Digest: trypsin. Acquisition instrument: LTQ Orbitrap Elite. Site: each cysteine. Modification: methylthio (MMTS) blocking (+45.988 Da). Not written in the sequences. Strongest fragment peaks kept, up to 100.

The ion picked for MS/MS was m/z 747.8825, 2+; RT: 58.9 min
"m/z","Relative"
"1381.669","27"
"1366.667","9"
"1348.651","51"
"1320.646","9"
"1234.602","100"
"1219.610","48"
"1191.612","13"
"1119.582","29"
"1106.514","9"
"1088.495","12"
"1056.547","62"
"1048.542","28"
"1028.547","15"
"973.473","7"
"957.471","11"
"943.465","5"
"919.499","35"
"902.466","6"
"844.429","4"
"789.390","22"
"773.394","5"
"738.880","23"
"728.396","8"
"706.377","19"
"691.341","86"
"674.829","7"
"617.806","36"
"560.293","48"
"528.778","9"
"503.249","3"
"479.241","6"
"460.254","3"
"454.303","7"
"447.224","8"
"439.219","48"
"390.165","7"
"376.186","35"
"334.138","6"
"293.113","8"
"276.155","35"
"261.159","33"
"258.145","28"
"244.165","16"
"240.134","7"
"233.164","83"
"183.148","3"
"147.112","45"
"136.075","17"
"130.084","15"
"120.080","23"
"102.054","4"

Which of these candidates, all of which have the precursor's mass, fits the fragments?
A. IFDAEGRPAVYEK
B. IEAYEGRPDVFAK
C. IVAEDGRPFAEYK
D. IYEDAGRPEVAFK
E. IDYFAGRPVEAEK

Candidate A. A count of matched b and y ions gives 24 for A, 5 for B, 8 for C, 5 for D and 7 for E.

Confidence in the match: 0.99
Peak labels: 147.112 (y1), 276.155 (y2), 439.219 (y3), 706.377 (y6), 919.499 (y8), 460.254 (y8 2+), 1048.542 (y9), 1119.582 (y10), 560.293 (y10 2+), 1234.602 (y11), 617.806 (y11 2+), 1381.669 (y12), 691.341 (y12 2+), 261.159 (b2), 376.186 (b3), 447.224 (b4), 789.390 (b7), 957.471 (b9), 479.241 (b9 2+), 1056.547 (b10), 528.778 (b10 2+), 1219.610 (b11), 1348.651 (b12), 674.829 (b12 2+), 258.145 (y2-H2O), 902.466 (y8-NH3), 233.164 (a2), 1028.547 (a10), 1191.612 (a11), 738.880 (prec-H2O 2+), 293.113 (int YE), 334.138 (int FDA), 102.054 (imm E), 120.080 (imm F), 136.075 (imm Y)